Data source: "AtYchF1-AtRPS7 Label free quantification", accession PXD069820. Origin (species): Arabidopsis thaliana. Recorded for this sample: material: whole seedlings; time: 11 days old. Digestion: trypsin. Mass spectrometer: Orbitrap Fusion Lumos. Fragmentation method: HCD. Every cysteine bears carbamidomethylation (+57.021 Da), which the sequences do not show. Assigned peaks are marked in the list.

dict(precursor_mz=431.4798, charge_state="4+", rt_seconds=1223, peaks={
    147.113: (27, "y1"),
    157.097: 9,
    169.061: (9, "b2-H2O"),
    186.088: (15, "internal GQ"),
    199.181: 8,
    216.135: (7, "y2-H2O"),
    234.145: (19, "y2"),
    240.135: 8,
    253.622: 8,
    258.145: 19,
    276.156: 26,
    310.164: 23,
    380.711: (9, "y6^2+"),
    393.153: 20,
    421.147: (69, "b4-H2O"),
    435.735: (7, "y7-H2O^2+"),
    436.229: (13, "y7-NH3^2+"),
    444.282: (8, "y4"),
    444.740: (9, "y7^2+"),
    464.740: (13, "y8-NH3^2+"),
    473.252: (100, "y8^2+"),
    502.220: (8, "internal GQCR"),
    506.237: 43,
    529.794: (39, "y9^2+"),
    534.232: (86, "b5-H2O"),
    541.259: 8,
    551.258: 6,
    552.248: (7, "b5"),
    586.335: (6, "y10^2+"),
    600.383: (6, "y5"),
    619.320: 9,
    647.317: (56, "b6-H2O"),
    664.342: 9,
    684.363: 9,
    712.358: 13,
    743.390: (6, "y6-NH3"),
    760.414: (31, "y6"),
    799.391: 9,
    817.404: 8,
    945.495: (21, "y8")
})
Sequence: EGDHIIIGQCRPLSK
Est. probability: 50%
Not ruled out: EGDHLIIGQCRPLSK [50%]
The sequence fits with Ile and with Leu.